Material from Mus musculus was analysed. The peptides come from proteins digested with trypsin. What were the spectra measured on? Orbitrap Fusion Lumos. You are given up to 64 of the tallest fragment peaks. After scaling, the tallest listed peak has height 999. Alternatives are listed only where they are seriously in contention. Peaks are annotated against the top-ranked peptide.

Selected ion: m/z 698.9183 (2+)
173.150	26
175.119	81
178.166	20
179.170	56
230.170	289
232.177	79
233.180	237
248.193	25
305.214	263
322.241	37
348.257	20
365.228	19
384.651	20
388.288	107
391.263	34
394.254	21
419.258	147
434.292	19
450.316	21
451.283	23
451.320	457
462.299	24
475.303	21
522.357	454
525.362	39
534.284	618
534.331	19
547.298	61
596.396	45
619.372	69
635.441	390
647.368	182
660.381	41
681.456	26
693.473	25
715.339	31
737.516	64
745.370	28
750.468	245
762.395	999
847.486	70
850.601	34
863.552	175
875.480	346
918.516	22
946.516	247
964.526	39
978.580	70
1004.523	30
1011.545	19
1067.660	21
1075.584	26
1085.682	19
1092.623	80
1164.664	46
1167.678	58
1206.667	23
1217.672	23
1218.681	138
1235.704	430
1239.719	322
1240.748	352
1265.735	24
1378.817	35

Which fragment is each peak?
451.32 -> y1, 522.36 -> y2, 635.44 -> y3, 750.47 -> y4, 863.55 -> y5, 978.58 -> y6, 419.26 -> b1, 534.28 -> b2, 647.37 -> b3, 762.40 -> b4, 875.48 -> b5, 946.52 -> b6, 434.29 -> y1-NH3, 745.37 -> b4-NH3, 391.26 -> a1, 619.37 -> a3, 847.49 -> a5, 918.52 -> a6, 305.21 -> tag ion

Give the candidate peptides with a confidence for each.
1) [+304.2071]-NDIDIAK[+304.2071], probability 0.90
2) [+304.2071]-NDIDLAK[+304.2071], probability 0.10
Mass alone cannot separate the I and L versions.

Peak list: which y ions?
y1, y2, y3, y4, y5 and y6.

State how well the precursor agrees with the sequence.
+0.1 ppm, based on a calculated m/z of 698.9182.